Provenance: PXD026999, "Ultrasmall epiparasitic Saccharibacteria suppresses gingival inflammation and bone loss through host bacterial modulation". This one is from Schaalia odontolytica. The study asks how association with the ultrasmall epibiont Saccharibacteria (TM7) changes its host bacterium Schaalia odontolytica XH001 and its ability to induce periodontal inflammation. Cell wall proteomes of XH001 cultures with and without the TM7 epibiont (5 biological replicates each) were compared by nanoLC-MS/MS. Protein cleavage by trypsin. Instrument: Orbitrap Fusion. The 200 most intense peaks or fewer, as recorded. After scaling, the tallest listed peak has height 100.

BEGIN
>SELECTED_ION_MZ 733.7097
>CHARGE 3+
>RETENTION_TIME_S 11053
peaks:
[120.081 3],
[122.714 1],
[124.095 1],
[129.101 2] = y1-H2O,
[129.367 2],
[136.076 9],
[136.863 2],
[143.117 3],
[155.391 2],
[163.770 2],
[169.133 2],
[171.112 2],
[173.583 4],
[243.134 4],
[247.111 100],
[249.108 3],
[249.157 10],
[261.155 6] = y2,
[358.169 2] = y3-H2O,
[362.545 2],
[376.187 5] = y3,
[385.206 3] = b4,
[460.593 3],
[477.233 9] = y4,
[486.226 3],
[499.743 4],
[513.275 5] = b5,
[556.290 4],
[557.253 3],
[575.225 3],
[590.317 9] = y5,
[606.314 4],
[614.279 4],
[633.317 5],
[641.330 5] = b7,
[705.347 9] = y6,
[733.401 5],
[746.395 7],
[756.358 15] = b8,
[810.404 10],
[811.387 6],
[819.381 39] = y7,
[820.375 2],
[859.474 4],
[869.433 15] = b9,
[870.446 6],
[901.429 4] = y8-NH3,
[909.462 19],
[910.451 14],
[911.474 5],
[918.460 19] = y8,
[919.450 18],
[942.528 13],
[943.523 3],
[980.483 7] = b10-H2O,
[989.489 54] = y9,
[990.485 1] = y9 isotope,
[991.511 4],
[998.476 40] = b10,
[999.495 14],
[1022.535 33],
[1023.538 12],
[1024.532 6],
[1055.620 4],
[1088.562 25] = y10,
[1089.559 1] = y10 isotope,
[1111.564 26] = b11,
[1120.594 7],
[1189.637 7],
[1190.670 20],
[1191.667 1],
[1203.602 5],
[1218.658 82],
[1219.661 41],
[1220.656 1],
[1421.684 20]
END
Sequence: AALEQGADIEIVAVNDLTDNK (prob. 99%)
PTMs: none
Molecular formula: C93H155N25O36
Calculated mass: 2198.1067 Da
Mass error: +0.3 ppm
Intensity explained: 35%
Cleavages seen: 15 of 20
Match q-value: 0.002
Order not fixed by the main ion series: A1-E4, G6-A7, N20-K21